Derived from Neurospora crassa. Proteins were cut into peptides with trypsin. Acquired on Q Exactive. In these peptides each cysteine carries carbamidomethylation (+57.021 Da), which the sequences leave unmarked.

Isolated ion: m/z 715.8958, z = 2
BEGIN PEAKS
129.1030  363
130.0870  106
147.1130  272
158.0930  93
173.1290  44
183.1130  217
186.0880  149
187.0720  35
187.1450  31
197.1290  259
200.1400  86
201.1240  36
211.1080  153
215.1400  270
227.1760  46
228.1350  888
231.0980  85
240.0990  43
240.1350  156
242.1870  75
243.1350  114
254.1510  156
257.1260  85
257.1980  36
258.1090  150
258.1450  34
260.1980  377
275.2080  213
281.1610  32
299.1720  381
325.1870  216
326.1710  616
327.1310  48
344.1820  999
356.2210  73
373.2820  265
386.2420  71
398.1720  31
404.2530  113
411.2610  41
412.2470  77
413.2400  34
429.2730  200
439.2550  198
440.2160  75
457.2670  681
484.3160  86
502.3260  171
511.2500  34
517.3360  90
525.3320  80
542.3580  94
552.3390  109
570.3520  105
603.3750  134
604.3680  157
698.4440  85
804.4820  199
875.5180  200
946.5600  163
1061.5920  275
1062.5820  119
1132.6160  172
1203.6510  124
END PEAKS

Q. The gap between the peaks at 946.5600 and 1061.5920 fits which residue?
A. The separation is 115.0320, consistent with aspartate (D) at residue mass 115.0269.

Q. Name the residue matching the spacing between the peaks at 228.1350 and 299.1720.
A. The separation is 71.0370, consistent with alanine (A) at residue mass 71.0371.

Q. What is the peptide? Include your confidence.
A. LNAADAASLSIEKK
How sure: 99%

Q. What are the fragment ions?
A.
- y1, 147.11
- y2, 275.21
- y3, 404.25
- y4, 517.34
- y5, 604.37
- y7, 804.48
- y8, 875.52
- y9, 946.56
- y10, 1061.59
- y11, 1132.62
- y12, 1203.65
- b2, 228.14
- b3, 299.17
- y1-H2O, 129.10
- y1-NH3, 130.09
- y2-H2O, 257.20
- y3-H2O, 386.24
- b2-NH3, 211.11
- b3-H2O, 281.16
- a2, 200.14
- int(NAA), 257.13
- int(AAD), 258.11

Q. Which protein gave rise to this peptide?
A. Transaldolase (NCU02136, Q7SE40), residues 264 to 277.

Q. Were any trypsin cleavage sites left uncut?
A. Count: 1. Location: after K13.

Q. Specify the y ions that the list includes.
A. y1, y2, y3, y4, y5, y7, y8, y9, y10, y11 and y12.

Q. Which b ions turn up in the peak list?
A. b2 and b3.